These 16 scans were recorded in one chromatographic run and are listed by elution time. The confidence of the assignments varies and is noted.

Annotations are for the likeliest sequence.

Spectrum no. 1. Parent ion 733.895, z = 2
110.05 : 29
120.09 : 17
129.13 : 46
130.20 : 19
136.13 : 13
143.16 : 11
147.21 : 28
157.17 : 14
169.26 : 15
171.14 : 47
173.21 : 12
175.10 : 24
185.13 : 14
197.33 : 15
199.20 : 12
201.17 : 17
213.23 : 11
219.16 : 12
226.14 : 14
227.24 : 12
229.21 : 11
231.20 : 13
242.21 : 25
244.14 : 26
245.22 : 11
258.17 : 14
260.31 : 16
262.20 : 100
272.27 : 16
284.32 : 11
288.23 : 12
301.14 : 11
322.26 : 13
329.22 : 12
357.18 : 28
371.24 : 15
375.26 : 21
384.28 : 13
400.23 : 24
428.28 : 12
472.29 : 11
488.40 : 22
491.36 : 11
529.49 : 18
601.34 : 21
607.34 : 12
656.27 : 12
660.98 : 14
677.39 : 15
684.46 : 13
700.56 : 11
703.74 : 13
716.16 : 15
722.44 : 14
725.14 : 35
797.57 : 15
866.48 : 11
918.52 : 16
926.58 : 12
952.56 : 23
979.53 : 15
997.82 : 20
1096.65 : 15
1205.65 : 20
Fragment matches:
262.20 → y2+
171.14 → b2+
129.13 → y1-H2O+
725.14 → precursor-H2O++
110.05 → H immonium
147.21 → y1+
244.14 → y2-H2O+
242.21 → b3+
488.40 → y4+
375.26 → y3+
601.34 → y5+
1205.65 → b12+
677.39 → y13++
371.24 → b4+
979.53 → b10+
1096.65 → y10+
491.36 → y9++
143.16 → a2+
866.48 → b9+
700.56 → y6+
First choice: IGAEN[Deamidated]SGHVILLDK - good, 95%

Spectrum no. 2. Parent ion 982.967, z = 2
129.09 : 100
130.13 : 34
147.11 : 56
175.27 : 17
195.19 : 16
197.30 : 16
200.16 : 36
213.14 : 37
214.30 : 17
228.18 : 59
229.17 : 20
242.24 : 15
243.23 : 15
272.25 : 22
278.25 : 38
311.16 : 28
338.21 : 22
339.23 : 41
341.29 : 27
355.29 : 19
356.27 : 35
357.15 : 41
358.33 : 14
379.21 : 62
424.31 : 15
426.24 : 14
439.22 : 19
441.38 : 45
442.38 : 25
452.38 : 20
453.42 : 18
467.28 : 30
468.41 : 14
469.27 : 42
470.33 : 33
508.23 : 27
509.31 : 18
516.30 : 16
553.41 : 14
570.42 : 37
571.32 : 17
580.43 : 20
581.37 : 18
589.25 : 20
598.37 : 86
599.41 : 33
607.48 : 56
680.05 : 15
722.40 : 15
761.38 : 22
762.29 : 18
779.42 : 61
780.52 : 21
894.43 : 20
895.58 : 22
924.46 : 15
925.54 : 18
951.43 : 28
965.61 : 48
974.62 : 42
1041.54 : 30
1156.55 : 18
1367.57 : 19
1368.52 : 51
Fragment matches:
129.09 → y1-H2O+
598.37 → b5+
379.21 → y3+
779.42 → y7+
147.11 → y1+
607.48 → y5+
441.38 → a4+
469.27 → b4+
339.23 → b3-NH3+
278.25 → y2+
570.42 → a5+
356.27 → b3+
599.41 → b5+ isotope
1041.54 → y9+
508.23 → y4+
761.38 → y7-H2O+
338.21 → b3-H2O+
780.52 → y7+ isotope
580.43 → b5-H2O+
589.25 → y5-H2O+
452.38 → b4-NH3+
894.43 → y8+
1367.57 → y12+
1156.55 → y10+
242.24 → b2+
722.40 → y6+
680.05 → b12++
924.46 → b8+
First choice: KLNIEPNDFN[Deamidated]GDVETMK - firm, 99%

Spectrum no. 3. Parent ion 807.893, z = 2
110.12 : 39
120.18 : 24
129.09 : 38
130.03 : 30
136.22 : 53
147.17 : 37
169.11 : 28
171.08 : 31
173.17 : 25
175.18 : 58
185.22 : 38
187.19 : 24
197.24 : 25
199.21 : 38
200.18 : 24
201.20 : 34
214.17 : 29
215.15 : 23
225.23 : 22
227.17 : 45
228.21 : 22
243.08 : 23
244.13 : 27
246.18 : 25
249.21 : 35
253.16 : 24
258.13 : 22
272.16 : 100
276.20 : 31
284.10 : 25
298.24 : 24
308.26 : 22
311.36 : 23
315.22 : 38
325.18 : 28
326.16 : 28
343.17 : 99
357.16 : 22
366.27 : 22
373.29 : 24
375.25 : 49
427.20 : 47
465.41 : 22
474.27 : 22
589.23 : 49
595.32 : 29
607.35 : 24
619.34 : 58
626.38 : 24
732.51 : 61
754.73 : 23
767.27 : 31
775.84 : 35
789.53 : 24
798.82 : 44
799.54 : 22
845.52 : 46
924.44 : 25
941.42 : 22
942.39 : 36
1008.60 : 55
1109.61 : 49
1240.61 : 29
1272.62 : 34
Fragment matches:
343.17 → b3+
732.51 → y7+
619.34 → y6+
175.18 → y1+
1008.60 → y9+
136.22 → Y immonium
589.23 → b5-H2O+
1109.61 → y10+
845.52 → y8+
798.82 → precursor-H2O++
315.22 → a3+
129.09 → a1+
1272.62 → y11+
214.17 → b2+ or y2-H2O+
325.18 → b3-H2O+
197.24 → b2-NH3+
607.35 → b5+
First choice: [Acetyl]-NGEYTYIINTTAGR - fair, 75%

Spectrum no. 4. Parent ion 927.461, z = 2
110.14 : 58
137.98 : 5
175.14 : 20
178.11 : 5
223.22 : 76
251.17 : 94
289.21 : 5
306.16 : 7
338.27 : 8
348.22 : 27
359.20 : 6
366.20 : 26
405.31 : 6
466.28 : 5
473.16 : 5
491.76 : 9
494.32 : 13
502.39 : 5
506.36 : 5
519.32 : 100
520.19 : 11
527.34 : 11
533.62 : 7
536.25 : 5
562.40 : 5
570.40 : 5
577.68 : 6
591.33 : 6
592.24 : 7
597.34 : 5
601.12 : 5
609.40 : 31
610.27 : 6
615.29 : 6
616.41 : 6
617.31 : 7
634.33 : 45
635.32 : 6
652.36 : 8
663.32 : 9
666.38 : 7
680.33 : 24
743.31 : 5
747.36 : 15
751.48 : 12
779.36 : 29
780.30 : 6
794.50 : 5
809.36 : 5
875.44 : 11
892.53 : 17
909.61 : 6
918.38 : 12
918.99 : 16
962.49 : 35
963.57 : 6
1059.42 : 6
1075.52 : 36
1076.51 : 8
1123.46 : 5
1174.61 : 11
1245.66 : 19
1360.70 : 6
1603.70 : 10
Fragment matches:
519.32 → y4+
251.17 → b2+
223.22 → a2+
634.33 → y5+
1075.52 → y9+
962.49 → y8+
609.40 → b5+
779.36 → b7+
348.22 → b3-H2O+
366.20 → b3+
680.33 → b6+
175.14 → y1+
1245.66 → y11+
892.53 → b8+
747.36 → y6+
494.32 → b4+
751.48 → a7+
918.38 → precursor-H2O++
1174.61 → y10+
875.44 → y7+
520.19 → y4+ isotope
1603.70 → y14+
663.32 → b6-NH3+
1076.51 → y9+ isotope
652.36 → a6+
338.27 → a3+
617.31 → y5-NH3+
306.16 → y2+
592.24 → b5-NH3+
963.57 → y8+ isotope
610.27 → b5+ isotope
780.30 → b7+ isotope
635.32 → y5+ isotope
405.31 → y3+
1360.70 → y12+
591.33 → b5-H2O+
289.21 → y2-NH3+
466.28 → a4+
502.39 → y4-NH3+
First choice: HLDQDAVLSQLN[Deamidated]NVMR - good, 85%; or HLDQDAVLSQLNN[Deamidated]VMR - speculative, 15%

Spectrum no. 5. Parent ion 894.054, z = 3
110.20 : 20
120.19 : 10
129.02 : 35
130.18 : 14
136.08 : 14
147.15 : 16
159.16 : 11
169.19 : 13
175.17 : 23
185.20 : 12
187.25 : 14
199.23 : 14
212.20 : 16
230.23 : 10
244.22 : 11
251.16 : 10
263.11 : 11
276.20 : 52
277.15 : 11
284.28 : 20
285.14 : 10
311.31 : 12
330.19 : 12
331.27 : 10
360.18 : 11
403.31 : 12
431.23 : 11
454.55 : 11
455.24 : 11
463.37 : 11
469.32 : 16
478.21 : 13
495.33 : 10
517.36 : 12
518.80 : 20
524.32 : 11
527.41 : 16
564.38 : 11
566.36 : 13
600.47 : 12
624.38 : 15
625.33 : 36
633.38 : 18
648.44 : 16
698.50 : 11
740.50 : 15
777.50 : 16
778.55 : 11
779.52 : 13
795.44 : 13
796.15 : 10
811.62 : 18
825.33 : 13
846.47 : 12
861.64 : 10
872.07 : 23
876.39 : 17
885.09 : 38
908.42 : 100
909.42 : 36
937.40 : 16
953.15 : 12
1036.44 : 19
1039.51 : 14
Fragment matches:
908.42 → y8+
276.20 → y2+
909.42 → y8+ isotope
625.33 → y5+
175.17 → y1+
872.07 → y15++
518.80 → b9++
110.20 → H immonium
1036.44 → b9+
633.38 → b11++
469.32 → b8++
648.44 → b6+
937.40 → b8+
212.20 → b2+
777.50 → b7+
740.50 → y6+
1039.51 → y9+
478.21 → y4+
120.19 → F immonium
First choice: NPHGEIEC[Carbamidomethyl]VQTLDM[Oxidation]MPADFSDTR at M+1 - good, 90%; or NPHGEIEC[Carbamidomethyl]VQTLDMM[Oxidation]PADFSDTR at M+1 - speculative, 5%

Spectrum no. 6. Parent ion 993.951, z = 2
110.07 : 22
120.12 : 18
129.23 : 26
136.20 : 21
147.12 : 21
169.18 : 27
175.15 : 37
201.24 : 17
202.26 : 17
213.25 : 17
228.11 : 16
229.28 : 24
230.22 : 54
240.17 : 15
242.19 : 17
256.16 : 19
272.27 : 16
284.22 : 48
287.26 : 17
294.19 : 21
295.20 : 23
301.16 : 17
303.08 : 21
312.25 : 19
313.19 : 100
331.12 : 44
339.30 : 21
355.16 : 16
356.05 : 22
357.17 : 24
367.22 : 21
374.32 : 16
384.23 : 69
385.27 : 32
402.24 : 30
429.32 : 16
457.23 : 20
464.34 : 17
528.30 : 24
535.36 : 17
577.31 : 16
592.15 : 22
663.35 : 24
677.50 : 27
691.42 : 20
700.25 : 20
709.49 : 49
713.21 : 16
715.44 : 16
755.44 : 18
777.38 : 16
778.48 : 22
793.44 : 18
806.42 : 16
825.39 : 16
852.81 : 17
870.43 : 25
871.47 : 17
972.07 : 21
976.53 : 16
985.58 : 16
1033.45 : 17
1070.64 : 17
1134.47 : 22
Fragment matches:
313.19 → b3-H2O+
384.23 → b4-H2O+
230.22 → b2+
709.49 → y11++
331.12 → b3+
402.24 → b4+
870.43 → y7+
528.30 → y4+
1134.47 → y9+
136.20 → Y immonium
147.12 → y1+
303.08 → a3+
294.19 → y2+
457.23 → y3+
755.44 → y6+
793.44 → y13++
1033.45 → y8+
871.47 → y7+ isotope
825.39 → a8+
First choice: N[Deamidated]NTAPAPWTYDNIAYM[Oxidation]K - tentative, 60%; or NN[Deamidated]TAPAPWTYDNIAYM[Oxidation]K - speculative, 35%

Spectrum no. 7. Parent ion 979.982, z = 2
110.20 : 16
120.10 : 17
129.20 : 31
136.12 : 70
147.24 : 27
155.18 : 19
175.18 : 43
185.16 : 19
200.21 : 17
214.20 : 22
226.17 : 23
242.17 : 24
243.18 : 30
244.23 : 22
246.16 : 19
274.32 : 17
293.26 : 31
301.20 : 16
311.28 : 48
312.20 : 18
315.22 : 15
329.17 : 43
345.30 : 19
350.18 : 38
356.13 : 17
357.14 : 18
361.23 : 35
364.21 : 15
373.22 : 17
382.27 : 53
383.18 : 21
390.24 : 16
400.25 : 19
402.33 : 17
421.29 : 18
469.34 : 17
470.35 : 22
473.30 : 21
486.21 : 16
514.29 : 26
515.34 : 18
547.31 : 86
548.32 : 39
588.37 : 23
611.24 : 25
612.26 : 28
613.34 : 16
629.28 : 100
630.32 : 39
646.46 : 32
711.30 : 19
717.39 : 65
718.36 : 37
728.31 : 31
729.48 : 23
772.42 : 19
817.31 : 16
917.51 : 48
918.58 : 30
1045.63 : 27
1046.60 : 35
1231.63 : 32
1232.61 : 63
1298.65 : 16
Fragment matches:
629.28 → b7+
547.31 → y5+
717.39 → y7+
382.27 → b5-H2O+
917.51 → y9+
175.18 → y1+
329.17 → b4+
548.32 → y5+ isotope
630.32 → b7+ isotope
718.36 → y7+ isotope
361.23 → y3+
1231.63 → y11+
646.46 → y6+
728.31 → b8+
918.58 → y9+ isotope
612.26 → b7-NH3+
1045.63 → y10+
514.29 → b6+
611.24 → b7-H2O+
242.17 → b3+
214.20 → a3+
473.30 → y4-NH3+
711.30 → b8-NH3+
155.18 → b2+
400.25 → b5+
274.32 → y2+
301.20 → a4+
486.21 → a6+
First choice: [Delta:H(2)C(2)]-AGSSANDVWQTVAVGESVR - good, 90%

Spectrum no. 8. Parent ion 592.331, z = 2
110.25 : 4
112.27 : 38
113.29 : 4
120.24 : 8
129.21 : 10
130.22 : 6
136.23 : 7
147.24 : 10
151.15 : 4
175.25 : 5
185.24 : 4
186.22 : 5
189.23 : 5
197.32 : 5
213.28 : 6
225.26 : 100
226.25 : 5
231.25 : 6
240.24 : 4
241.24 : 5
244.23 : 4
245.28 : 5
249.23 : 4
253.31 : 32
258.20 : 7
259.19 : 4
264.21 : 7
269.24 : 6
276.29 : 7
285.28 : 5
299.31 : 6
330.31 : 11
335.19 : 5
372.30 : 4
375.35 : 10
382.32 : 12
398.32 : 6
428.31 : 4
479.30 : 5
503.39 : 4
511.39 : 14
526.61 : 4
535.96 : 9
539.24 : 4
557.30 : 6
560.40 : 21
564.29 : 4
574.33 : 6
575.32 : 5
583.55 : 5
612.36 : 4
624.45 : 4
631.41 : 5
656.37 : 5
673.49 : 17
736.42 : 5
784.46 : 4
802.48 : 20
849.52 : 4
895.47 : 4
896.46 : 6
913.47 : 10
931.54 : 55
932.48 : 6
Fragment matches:
225.26 → a2+
931.54 → y8+
112.27 → a1+
253.31 → b2+
560.40 → y5+
802.48 → y7+
673.49 → y6+
511.39 → b4+
382.32 → b3+
147.24 → y1+
913.47 → y8-H2O+
375.35 → y3+
129.21 → y1-H2O+
276.29 → y2+
258.20 → y2-H2O+
932.48 → y8+ isotope
784.46 → y7-H2O+
503.39 → y4+
624.45 → b5+
First choice: [Delta:H(2)C(2)]-LLEELGQVEK - fair, 80%

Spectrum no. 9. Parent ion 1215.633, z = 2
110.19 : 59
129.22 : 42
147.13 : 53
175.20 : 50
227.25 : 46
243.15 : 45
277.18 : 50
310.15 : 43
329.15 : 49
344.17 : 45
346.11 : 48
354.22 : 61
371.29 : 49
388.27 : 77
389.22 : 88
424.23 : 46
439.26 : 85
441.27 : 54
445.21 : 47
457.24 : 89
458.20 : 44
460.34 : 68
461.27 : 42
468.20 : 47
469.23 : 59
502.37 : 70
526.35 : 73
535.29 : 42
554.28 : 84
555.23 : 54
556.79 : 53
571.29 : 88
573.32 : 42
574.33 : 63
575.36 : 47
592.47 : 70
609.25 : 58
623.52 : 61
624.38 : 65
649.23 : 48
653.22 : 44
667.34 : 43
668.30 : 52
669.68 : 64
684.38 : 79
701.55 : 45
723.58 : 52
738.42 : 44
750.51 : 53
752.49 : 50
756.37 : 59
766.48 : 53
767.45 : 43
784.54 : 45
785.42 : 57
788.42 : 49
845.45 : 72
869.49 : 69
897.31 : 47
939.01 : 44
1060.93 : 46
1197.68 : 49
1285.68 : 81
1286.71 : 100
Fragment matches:
457.24 → b4+
571.29 → b5+
389.22 → y3+
439.26 → b4-H2O+
554.28 → b5-NH3+
1285.68 → y12+
684.38 → b6+
845.45 → y8+
502.37 → y4+
785.42 → b7+
147.13 → y1+
788.42 → y7+
329.15 → b3+
701.55 → y6+
667.34 → b6-NH3+
573.32 → y5+
First choice: LSQQNITMDLPETLGSQAILEK at M+1 - firm, 99%

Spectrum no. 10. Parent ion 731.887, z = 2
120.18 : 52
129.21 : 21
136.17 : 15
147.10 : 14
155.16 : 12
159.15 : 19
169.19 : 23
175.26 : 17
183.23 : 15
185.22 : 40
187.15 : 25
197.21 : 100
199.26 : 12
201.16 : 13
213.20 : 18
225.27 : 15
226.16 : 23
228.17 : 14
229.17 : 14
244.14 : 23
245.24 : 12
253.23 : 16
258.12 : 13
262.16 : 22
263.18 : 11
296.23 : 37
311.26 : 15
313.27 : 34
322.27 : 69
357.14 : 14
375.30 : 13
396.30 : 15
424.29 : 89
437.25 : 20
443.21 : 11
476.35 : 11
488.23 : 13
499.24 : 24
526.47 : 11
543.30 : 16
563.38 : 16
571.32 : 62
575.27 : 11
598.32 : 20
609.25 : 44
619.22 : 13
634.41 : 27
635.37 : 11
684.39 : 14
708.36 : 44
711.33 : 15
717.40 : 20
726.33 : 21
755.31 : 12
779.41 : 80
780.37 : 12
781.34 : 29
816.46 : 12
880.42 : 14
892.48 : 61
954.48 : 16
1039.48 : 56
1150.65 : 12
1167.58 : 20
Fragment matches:
197.21 → b2+
424.29 → b4+
779.41 → y7+
322.27 → y2+
571.32 → b5+
892.48 → y8+
1039.48 → y9+
120.18 → F immonium
609.25 → y5+
708.36 → y6+
296.23 → b3+
169.19 → a2+
1167.58 → y10+
437.25 → y3+
175.26 → y1+
543.30 → a5+
396.30 → a4+
684.39 → b6+
780.37 → y7+ isotope
First choice: [Delta:H(2)C(2)]-LGVQFLAVGDDFR - good, 90%

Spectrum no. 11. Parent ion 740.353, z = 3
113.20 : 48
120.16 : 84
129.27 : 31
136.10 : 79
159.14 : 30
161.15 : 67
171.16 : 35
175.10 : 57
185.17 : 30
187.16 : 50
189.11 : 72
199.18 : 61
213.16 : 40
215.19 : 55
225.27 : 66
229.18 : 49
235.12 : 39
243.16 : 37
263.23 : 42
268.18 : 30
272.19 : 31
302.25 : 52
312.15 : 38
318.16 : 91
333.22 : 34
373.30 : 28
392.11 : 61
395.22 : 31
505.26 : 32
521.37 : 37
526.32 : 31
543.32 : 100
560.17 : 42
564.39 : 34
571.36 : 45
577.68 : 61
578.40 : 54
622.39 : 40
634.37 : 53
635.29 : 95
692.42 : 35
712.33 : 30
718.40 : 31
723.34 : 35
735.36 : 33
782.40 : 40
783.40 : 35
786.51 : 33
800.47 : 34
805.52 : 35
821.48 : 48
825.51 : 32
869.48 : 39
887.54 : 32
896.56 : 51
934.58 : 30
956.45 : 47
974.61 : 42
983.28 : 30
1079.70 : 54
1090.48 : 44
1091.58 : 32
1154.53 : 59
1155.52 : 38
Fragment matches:
635.29 → y5+
318.16 → b3+ or y5++
120.16 → F immonium
136.10 → Y immonium
189.11 → b2+
161.15 → a2+
577.68 → y10++
1154.53 → y10+
175.10 → y1+
634.37 → y11++
956.45 → y8+
560.17 → b5+
782.40 → y6+
869.48 → y7+
1155.52 → y10+ isotope
723.34 → b6+
564.39 → y4+
First choice: GMEIEYVELPTSSFAEM[Oxidation]IR at M+1 - firm, 99%

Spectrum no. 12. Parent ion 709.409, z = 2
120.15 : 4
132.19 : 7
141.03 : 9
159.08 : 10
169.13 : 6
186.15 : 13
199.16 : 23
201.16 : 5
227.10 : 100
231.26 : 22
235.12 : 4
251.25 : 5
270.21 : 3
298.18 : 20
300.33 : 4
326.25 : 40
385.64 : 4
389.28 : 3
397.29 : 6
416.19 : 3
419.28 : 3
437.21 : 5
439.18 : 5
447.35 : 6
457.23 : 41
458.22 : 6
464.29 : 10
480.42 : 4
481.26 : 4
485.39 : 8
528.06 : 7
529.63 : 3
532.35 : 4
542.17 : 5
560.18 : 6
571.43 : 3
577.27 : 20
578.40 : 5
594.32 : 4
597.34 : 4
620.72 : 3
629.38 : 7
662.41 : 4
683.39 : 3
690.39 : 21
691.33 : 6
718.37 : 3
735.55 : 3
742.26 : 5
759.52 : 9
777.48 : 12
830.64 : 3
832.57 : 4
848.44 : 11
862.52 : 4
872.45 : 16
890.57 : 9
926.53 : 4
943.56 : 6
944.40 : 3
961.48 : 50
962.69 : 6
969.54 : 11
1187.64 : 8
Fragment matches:
961.48 → b8+
457.23 → y4+
231.26 → y2+
690.39 → b5+
577.27 → b4+
872.45 → b7-H2O+
777.48 → b6+
464.29 → b3+
890.57 → b7+
759.52 → b6-H2O+
1187.64 → b10+
132.19 → y1+
943.56 → b8-H2O+
560.18 → b4-NH3+
447.35 → b3-NH3+
691.33 → b5+ isotope
458.22 → y4+ isotope
578.40 → b4+ isotope
251.25 → a2+
439.18 → y4-H2O+
662.41 → a5+
862.52 → a7+
First choice: FMK[Carbamidomethyl]IISLAPEVL - fair, 65%; or [Carbamidomethyl]-FMKIISLAPEVL - speculative, 5%

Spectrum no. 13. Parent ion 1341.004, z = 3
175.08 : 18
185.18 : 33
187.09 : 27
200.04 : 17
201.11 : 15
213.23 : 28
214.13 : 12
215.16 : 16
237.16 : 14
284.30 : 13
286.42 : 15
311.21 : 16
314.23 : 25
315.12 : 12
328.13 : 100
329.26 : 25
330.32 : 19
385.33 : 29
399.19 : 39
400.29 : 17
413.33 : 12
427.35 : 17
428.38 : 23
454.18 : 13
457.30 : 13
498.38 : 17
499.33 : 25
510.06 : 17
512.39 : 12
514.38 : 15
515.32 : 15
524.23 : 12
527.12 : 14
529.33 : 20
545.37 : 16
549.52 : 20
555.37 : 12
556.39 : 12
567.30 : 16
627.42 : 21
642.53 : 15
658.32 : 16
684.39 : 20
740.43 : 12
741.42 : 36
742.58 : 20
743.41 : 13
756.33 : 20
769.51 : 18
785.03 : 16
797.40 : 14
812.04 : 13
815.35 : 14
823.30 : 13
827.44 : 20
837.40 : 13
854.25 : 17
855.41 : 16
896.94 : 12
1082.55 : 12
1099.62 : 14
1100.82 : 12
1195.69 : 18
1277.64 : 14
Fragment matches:
328.13 → b3+
399.19 → a4+
741.42 → y6+ or b7+
185.18 → a2+
385.33 → y3+
213.23 → b2+
175.08 → y1+
1195.69 → y11-NH3+
427.35 → b4+
498.38 → b5+
642.53 → y5+
514.38 → y4+
1099.62 → y10+
457.30 → y8++
1082.55 → y10-NH3+
First choice: LVDVAQDLVVTEDDC[Carbamidomethyl]GTHEGILMTPVIEGGDVKEPLR at M+1 - good, 85%

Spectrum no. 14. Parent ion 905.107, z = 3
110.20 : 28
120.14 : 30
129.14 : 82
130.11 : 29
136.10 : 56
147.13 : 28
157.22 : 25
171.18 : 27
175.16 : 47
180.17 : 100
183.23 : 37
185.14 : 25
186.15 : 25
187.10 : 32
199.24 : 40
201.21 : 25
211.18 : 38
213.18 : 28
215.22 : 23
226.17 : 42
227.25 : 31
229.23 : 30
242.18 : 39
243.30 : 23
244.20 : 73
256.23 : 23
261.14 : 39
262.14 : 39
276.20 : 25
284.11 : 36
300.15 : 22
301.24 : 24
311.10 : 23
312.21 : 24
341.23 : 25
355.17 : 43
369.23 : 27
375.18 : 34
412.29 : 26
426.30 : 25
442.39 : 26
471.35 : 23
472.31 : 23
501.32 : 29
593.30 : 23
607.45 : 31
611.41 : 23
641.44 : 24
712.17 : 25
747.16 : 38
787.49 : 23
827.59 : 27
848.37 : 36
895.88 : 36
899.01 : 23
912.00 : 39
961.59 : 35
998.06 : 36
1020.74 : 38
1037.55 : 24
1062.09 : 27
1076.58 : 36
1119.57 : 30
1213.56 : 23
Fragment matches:
136.10 → Y immonium
175.16 → y1+
261.14 → b2+
912.00 → y17++
998.06 → y19++
1076.58 → y9+ or b22++
848.37 → y7+
961.59 → y8+
375.18 → b3+
607.45 → y10++
1119.57 → y22++
110.20 → H immonium
1062.09 → y21++
312.21 → y2+
1213.56 → y10+
593.30 → b13-H2O++
First choice: IM[Oxidation]NTN[Deamidated]GAGDGALAALLHDITANSYHR - good, 85%

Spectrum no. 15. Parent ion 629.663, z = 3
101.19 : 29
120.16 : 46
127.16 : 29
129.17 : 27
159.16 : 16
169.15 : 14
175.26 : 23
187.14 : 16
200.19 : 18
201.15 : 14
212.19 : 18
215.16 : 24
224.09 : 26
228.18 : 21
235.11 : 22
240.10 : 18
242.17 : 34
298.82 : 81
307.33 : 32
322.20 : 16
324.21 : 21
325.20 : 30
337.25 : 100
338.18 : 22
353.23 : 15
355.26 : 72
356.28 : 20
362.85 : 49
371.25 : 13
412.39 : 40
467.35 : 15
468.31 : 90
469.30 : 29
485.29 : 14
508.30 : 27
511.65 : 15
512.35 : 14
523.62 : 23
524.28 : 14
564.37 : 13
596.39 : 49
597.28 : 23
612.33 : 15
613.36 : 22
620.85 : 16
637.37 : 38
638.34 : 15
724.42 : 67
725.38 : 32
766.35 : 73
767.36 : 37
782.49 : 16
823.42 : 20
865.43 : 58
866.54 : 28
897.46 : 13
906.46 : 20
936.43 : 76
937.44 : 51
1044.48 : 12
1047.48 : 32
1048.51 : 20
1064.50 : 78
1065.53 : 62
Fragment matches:
337.25 → b3-H2O+
468.31 → b4+
1064.50 → y8+
936.43 → y7+
766.35 → y5+
355.26 → b3+
724.42 → b6+
1065.53 → y8+ isotope
865.43 → y6+
937.44 → y7+ isotope
596.39 → b5+
120.16 → F immonium
412.39 → b7++
637.37 → y4+
767.36 → y5+ isotope
242.17 → b2+
725.38 → b6+ isotope
469.30 → b4+ isotope
127.16 → a1+
866.54 → y6+ isotope
508.30 → y3+
224.09 → b2-H2O+
597.28 → b5+ isotope
175.26 → y1+
823.42 → b7+ or y13++
356.28 → b3+ isotope
322.20 → y2+
159.16 → W immonium
467.35 → b8-H2O++
638.34 → y4+ isotope
First choice: [Carbamidomethyl]-PSIIQQVQAVEEWFR - fair, 70%

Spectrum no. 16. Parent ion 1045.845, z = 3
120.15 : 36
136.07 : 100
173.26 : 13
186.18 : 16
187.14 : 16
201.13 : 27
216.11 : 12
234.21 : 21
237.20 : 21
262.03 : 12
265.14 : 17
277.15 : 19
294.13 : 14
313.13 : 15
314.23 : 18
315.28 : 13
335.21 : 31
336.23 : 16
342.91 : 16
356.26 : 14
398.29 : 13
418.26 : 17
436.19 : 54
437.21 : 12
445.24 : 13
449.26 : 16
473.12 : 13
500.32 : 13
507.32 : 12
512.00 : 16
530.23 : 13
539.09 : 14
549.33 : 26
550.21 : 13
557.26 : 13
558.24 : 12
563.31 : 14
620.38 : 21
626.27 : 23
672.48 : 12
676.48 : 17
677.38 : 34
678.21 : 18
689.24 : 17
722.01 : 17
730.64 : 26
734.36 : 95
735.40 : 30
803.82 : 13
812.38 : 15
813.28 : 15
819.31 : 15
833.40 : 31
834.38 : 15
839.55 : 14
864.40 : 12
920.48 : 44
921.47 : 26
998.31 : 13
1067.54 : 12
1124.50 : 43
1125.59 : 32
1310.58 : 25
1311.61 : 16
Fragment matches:
136.07 → Y immonium
734.36 → y8+
436.19 → y4+
920.48 → y10+
1124.50 → y12+
120.15 → F immonium
677.38 → y7+
1125.59 → y12+ isotope
335.21 → y3+
833.40 → y9+
735.40 → y8+ isotope
201.13 → b2+
921.47 → y10+ isotope
549.33 → y5+
1310.58 → y14+
620.38 → y6+
234.21 → y2+
314.23 → b3+
678.21 → y7+ isotope
418.26 → y4-H2O+
1311.61 → y14+ isotope
812.38 → b16-H2O++
834.38 → y9+ isotope
557.26 → b5+
1067.54 → y11+
437.21 → y4+ isotope
216.11 → y2-H2O+
First choice: SLLN[Deamidated]QNGDGYGGSLTYAIGEGFSVGGAITTSK - speculative, 30%; or SLLNQN[Deamidated]GDGYGGSLTYAIGEGFSVGGAITTSK - speculative, 25%; or SLLNQ[Deamidated]NGDGYGGSLTYAIGEGFSVGGAITTSK - speculative, 15%; or SLLNQNGDGYGGSLTYAIGEGFSVGGAITTSK at M+1 - speculative, 10%

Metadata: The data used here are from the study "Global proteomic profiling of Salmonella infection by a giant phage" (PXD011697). The specimen is from Salmonella phage SPN3US. Sample conditions: material: cells; medium: M9CA medium with glucose. Proteolysis was carried out with trypsin. Analysis was carried out on Orbitrap Fusion Lumos. Fragment m/z values are accurate only to about 0.5.